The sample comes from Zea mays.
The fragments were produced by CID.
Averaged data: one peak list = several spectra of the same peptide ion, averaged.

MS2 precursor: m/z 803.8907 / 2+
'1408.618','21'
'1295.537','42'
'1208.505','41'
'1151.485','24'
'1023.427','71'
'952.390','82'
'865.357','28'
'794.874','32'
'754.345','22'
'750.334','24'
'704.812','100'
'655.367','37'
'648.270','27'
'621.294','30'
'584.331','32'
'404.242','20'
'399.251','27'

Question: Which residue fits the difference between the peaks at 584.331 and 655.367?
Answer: Here the gap is 71.036, a match for alanine (A) with its residue mass of 71.037.

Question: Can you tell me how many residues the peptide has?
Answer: 16 residues.

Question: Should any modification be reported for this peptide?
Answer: The answer is yes: carbamidomethylation on C12.

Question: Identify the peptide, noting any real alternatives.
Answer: VVLSGQASDEGC(+57.02)SLGK
Reliability: 0.99
Not ruled out: nothing close

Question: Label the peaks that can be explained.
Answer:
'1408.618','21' [y14]
'1295.537','42' [y13]
'1208.505','41' [y12]
'1151.485','24' [y11]
'1023.427','71' [y10]
'952.390','82' [y9]
'865.357','28' [y8]
'794.874','32' [precursor-H2O++]
'754.345','22' [y15++]
'750.334','24' [y7]
'704.812','100' [y14++]
'655.367','37' [b7]
'648.270','27' [y13++]
'621.294','30' [y6]
'584.331','32' [b6]
'404.242','20' [y4]
'399.251','27' [b4]

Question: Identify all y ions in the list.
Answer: y4, y6, y7, y8, y9, y10, y11, y12, y13, y14 and y15.

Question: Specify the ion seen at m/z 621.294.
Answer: It is y6 at m/z 621.294: the last 6 residues (GCSLGK), charge 1+.

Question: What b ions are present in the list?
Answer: b4, b6 and b7.

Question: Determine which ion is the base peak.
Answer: The annotation at m/z 704.812 is y14++, which stands for the last 14 residues (LSGQASDEGCSLGK), charge 2+.